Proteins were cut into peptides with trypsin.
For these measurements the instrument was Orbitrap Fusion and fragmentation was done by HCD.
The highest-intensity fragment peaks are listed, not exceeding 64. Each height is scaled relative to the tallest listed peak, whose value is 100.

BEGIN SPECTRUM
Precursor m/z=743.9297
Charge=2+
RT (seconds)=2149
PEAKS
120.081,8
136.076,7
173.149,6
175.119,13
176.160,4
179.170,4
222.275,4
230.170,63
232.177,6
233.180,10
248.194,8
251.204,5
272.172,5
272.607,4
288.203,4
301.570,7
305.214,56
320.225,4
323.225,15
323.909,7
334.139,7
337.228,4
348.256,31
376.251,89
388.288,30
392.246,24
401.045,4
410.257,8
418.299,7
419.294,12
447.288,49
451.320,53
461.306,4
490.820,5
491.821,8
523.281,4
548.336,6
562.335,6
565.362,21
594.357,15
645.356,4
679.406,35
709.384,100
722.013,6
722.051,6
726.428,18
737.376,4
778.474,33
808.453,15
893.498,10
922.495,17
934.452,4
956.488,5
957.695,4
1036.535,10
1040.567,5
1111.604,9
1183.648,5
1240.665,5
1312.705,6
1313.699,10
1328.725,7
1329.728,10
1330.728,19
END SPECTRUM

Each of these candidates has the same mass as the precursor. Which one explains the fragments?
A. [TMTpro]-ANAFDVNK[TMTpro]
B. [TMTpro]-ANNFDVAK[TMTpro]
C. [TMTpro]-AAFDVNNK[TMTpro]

(C)
Counting the matched b and y ions gives 6 for A, 4 for B and 14 for C.

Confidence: confident
Fragment ions:
imm(F)	120.081
tag ion	305.214
internal AFD	334.139
a(1)	348.256
b(1)	376.251
a(2)	419.294
b(2)	447.288
y(1)	451.320
y(2)-NH3	548.336
y(2)	565.362
b(3)	594.357
y(3)	679.406
b(4)	709.384
y(4)	778.474
b(5)	808.453
y(5)	893.498
b(6)	922.495
b(7)	1036.535
y(6)	1040.567
y(7)	1111.604